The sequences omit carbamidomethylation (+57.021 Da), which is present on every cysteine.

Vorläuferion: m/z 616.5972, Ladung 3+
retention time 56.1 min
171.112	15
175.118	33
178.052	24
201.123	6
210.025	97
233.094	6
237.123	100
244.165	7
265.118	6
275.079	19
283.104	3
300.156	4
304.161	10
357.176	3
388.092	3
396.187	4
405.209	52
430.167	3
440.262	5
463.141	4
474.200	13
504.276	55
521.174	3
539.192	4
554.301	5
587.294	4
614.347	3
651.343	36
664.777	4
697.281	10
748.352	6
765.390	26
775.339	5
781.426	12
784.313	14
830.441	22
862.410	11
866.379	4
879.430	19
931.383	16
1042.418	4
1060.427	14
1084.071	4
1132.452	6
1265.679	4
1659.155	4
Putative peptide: TYGGCMGNQNNFVTER, probability 99%
Modifications: only the fixed ones; Formula: C75H114N24O27S2; Calculated monoisotopic mass: 1846.7727 Da; Error: -1.6 ppm; Bond coverage: 9 of 15; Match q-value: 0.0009; Precursor neutral mass: 1846.770 Da; Termini: one end was not made by the enzyme; Order not fixed by the main ion series: T1-Y2, G3-C5, M6-Q9
What each peak is: 237.12 is a2; 504.28 is y4; 405.21 is y3; 651.34 is y5; 175.12 is y1; 765.39 is y6; 879.43 is y7; 275.08 is int(GGC); 862.41 is y7-NH3; 304.16 is y2; 265.12 is b2; 201.12 is int(VT); 463.14 is int(CMGN); 539.19 is b5; 521.17 is b5-H2O

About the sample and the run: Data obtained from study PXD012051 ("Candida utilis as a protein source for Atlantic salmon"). The sample originates from Salmo salar. Sample details: material: blood plasma. The peptides come from proteins digested with trypsin. For these measurements the instrument was Q Exactive.